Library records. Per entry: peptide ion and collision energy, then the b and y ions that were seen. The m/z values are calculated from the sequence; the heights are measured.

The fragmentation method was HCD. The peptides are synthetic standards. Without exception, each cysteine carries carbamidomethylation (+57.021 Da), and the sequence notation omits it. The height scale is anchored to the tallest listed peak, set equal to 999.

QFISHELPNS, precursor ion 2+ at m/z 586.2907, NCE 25
106.050 20 (y1+)
220.093 69 (y2+)
276.134 85 (b2+)
317.146 999 (y3+)
389.218 25 (b3+)
428.222 25 (b7++)
430.230 55 (y4+)
476.748 40 (b8++)
533.769 70 (b9++)
559.272 29 (y5+)
613.309 13 (b5+)
696.331 25 (y6+)
742.352 99 (b6+)
783.363 62 (y7+)
855.436 483 (b7+)
896.447 174 (y8+)
952.489 17 (b8+)
1043.516 16 (y9+)

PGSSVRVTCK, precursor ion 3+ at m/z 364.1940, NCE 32
147.113 438 (y1+)
155.081 225 (b2+)
242.114 36 (b3+)
292.661 103 (b6++)
307.143 322 (y2+)
329.146 29 (b4+)
332.184 12 (y5++)
342.195 31 (b7++)
381.718 38 (y6++)
392.719 52 (b8++)
408.191 139 (y3+)
425.234 200 (y7++)
468.750 320 (y8++)
472.735 10 (b9++)
497.261 999 (y9++)
507.260 110 (y4+)
584.315 26 (b6+)
663.361 109 (y5+)
683.383 13 (b7+)
762.429 145 (y6+)
784.431 19 (b8+)
849.461 235 (y7+)

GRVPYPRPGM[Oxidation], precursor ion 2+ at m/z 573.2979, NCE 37
166.053 389 (y1+)
214.130 999 (b2+)
223.075 139 (y2+)
313.198 393 (b3+)
320.127 469 (y3+)
410.251 37 (b4+)
413.738 991 (b7++)
417.202 93 (y7++)
462.264 35 (b8++)
490.775 179 (b9++)
670.367 54 (b6+)
736.345 115 (y6+)
826.468 63 (b7+)
833.397 626 (y7+)
932.466 163 (y8+)
980.542 45 (b9+)

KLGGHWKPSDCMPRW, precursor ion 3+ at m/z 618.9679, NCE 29
205.097 214 (y1+)
242.186 112 (b2+)
340.187 17 (b6++)
356.229 26 (b4+)
375.165 19 (y5++)
404.235 379 (b7++)
452.761 73 (b8++)
458.251 231 (y3+)
493.288 223 (b5+)
496.277 38 (b9++)
524.721 999 (y8++)
553.791 109 (b10++)
588.768 161 (y9++)
589.292 174 (y4+)
633.806 30 (b11++)
679.367 451 (b6+)
681.808 86 (y10++)
699.326 49 (b12++)
749.322 345 (y5+)
750.337 194 (y11++)
778.848 49 (y12++)
825.903 16 (b14++)
863.901 595 (y14++)
951.381 231 (y7+)
1048.434 988 (y8+)
1176.529 101 (y9+)
1362.608 25 (y10+)

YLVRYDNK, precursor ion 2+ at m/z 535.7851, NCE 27
147.113 151 (y1+)
261.156 836 (y2+)
277.155 183 (b2+)
376.183 14 (y3+)
376.223 10 (b3+)
397.711 37 (y6++)
405.711 3 (b6++)
454.253 67 (y7++)
462.732 9 (b7++)
532.324 46 (b4+)
539.246 26 (y4+)
695.347 62 (y5+)
794.416 268 (y6+)
810.414 999 (b6+)
907.500 54 (y7+)
924.457 195 (b7+)

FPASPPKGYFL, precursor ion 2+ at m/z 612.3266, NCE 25
132.102 179 (y1+)
245.128 200 (b2+)
279.170 170 (y2+)
316.166 193 (b3+)
403.198 453 (b4+)
411.231 106 (y7++)
473.245 59 (b9++)
538.792 901 (y10++)
546.779 144 (b10++)
724.403 102 (y6+)
725.398 66 (b7+)
821.456 999 (y7+)
908.488 453 (y8+)
945.483 174 (b9+)
979.525 507 (y9+)
1092.551 142 (b10+)

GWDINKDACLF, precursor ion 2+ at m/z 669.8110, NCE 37
166.086 506 (y1+)
244.108 999 (b2+)
279.170 198 (y2+)
359.135 797 (b3+)
415.196 26 (b7++)
439.201 28 (y3+)
450.714 12 (b8++)
472.219 64 (b4+)
641.300 10 (y10++)
714.357 26 (b6+)
753.360 74 (y6+)
829.384 133 (b7+)
867.403 64 (y7+)
900.421 146 (b8+)
980.487 21 (y8+)
1060.452 84 (b9+)
1095.514 25 (y9+)

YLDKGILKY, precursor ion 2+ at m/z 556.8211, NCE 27
182.081 257 (y1+)
277.155 311 (b2+)
310.176 442 (y2+)
361.234 20 (y6++)
392.182 143 (b3+)
402.237 12 (b7++)
418.747 121 (y7++)
423.260 118 (y3+)
466.284 198 (b8++)
475.289 531 (y8++)
520.277 64 (b4+)
536.344 17 (y4+)
577.298 80 (b5+)
593.366 189 (y5+)
690.382 461 (b6+)
721.461 163 (y6+)
803.466 999 (b7+)
836.488 787 (y7+)
931.561 147 (b8+)
949.572 261 (y8+)

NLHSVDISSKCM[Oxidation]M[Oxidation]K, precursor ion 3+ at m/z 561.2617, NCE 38
147.113 585 (y1+)
228.134 207 (b2+)
276.150 124 (b5++)
294.148 160 (y2+)
365.193 374 (b3+)
408.674 130 (y6++)
477.238 99 (b9++)
508.732 180 (y8++)
601.214 289 (y4+)
615.780 183 (y10++)
621.301 235 (b11++)
666.321 999 (b6+)
727.825 114 (y12++)
768.336 202 (b13++)
779.405 188 (b7+)
784.367 144 (y13++)
903.373 798 (y7+)

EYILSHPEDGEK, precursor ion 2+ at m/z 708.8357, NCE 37
147.113 197 (y1+)
276.155 23 (y2+)
293.113 585 (b2+)
333.177 233 (y3+)
406.197 129 (b3+)
448.204 176 (y4+)
449.699 22 (y8++)
506.241 30 (y9++)
519.281 7 (b4+)
562.783 21 (y10++)
577.246 72 (y5+)
606.313 8 (b5+)
644.314 15 (y11++)
674.299 999 (y6+)
743.372 12 (b6+)
811.358 115 (y7+)
898.390 216 (y8+)
969.468 7 (b8+)
1011.474 192 (y9+)
1084.495 21 (b9+)
1124.558 63 (y10+)
1270.559 8 (b11+)
1287.622 10 (y11+)